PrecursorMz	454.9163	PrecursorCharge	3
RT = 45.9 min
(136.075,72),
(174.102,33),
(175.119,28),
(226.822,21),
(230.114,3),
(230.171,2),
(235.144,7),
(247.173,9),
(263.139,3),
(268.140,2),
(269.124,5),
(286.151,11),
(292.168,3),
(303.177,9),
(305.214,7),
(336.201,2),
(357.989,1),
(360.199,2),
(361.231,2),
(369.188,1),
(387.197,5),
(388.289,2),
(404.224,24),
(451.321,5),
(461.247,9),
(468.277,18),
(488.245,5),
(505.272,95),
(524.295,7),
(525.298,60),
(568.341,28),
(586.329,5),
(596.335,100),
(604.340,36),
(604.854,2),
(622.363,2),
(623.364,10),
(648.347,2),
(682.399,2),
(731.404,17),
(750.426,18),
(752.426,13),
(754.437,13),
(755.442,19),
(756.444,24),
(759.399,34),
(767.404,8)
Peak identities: 136.075 is imm(Y), 175.119 is y1, 230.114 is internal-TQ, 235.144 is internal-YV-CO, 263.139 is internal-YV, 286.151 is y2-NH3, 303.177 is y2, 305.214 is cleaved tag, 387.197 is y3-NH3, 404.224 is y3, 468.277 is b1, 488.245 is y4-NH3, 505.272 is y4, 525.298 is b2, 568.341 is a3, 586.329 is y5-H2O, 596.335 is b3, 604.340 is y5, 731.404 is a4, 759.399 is b4, 767.404 is y6
Possible peptides:
* (tmtpro)-YGAYVTTQR	very strong
Calculated mass: 1361.7264 Da; Mass error: +0.5 ppm; Intensity explained: 73%; From protein: DNA topoisomerase 1 (topA, Q6MP96); Position in protein: 626-634; Organism: Bdellovibrio bacteriovorus; Measured neutral mass: 1361.727 Da; Order not shown by the fragments: none

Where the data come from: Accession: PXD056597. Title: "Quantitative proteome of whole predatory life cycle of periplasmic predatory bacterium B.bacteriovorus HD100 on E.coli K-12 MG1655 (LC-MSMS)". Sample: Bdellovibrio bacteriovorus HD100. Experimental condition: strain: HD100 and K-12 MG1655; material: cell pellet; genotype: wild type; medium: Ca/HEPES buffer. Protease: trypsin. MS/MS acquired on Orbitrap Fusion Lumos.